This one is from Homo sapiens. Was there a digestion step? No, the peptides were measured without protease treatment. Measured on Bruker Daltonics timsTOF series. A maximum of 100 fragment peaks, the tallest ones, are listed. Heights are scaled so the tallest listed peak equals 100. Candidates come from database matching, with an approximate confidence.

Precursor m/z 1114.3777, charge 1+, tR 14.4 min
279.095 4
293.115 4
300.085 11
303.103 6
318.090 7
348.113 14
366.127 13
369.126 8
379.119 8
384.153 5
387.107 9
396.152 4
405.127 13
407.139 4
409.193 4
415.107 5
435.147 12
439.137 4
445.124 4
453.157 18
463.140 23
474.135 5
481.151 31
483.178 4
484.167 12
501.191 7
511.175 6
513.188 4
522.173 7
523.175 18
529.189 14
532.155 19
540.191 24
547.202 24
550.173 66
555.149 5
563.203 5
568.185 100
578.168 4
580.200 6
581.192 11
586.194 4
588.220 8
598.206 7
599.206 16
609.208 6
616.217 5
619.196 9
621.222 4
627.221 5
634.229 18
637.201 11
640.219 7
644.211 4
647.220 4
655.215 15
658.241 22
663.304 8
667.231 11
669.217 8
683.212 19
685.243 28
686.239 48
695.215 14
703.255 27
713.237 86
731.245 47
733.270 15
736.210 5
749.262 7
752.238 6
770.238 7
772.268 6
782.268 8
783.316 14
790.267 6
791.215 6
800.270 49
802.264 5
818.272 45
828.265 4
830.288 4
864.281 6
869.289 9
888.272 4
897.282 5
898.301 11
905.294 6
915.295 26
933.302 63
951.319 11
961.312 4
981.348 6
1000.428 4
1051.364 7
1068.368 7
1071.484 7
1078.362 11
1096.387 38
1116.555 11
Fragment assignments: 547.202 [y4]; 634.229 [y5 +S]; 749.262 [y6 +D]; 864.281 [y7 +D]; 951.319 [y8 +S]; 366.127 [b3 +YSD]; 481.151 [b4 +D]; 568.185 [b5 +S]; 731.245 [b6 +Y]; 818.272 [b7 +S]; 933.302 [b8 +D]; 279.095 [y2-H2O]; 529.189 [y4-H2O]; 616.217 [y5-H2O]; 463.140 [b4-H2O]; 550.173 [b5-H2O]; 713.237 [b6-H2O]; 800.270 [b7-H2O]; 915.295 [b8-H2O]; 453.157 [a4]; 540.191 [a5]; 703.255 [a6]; 300.085 [internal SDD-H2O]; 318.090 [internal SDD]; 405.127 [internal SDDS]
Best match: YSDDSYSDY
Confidence: near certain, 99%
PTMs: none
Elemental formula: C48H59N9O22
Calculated mass: 1113.3775 Da
Mass error: -6.3 ppm
Organism: Homo sapiens
Order taken from the database: none